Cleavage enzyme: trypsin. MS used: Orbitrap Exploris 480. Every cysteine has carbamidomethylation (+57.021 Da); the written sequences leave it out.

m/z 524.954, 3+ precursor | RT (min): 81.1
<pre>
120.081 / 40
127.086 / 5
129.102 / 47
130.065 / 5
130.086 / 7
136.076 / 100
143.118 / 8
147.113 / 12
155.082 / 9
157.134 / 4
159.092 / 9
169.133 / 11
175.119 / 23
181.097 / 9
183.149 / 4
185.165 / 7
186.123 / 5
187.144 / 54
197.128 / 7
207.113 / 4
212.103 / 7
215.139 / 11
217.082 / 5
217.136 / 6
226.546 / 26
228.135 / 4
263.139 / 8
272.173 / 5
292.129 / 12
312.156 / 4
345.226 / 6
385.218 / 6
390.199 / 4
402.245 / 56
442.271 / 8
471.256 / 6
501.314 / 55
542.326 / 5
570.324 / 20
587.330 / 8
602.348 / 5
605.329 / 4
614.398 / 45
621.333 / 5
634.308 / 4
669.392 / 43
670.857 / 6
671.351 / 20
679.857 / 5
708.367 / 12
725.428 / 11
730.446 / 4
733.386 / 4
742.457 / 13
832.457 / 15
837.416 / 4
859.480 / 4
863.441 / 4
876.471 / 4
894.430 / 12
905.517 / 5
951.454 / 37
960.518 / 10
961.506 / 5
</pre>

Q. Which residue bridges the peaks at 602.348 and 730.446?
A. Delta = 128.098; match: lysine (K) (residue mass 128.095).

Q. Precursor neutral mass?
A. Mass (neutral) 1571.840 Da, computed as (m/z − 1.00728) × 3.

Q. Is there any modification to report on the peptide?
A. Modifications to report: none.

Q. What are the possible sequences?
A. TLQEELEKLVNEK
Assignment confidence: very high

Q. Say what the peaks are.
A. 147.113 y1; 390.199 y3; 602.348 y5; 730.446 y6; 859.480 y7; 679.857 y11^2; 215.139 b2; 129.102 y1-H2O; 130.086 y1-NH3; 471.256 y4-H2O; 670.857 y11-H2O^2; 671.351 y11-NH3^2; 197.128 b2-H2O; 187.144 a2
Probable co-eluting peptide: GAVKDVVYQLVGGLR (3+, m/z 525.31): 175.119 y1; 228.135 b3; 345.226 y3; 402.245 y4; 501.314 y5; 570.324 b6; 614.398 y6; 669.392 b7; 742.457 y7; 832.457 b8; 905.517 y8; 960.518 b9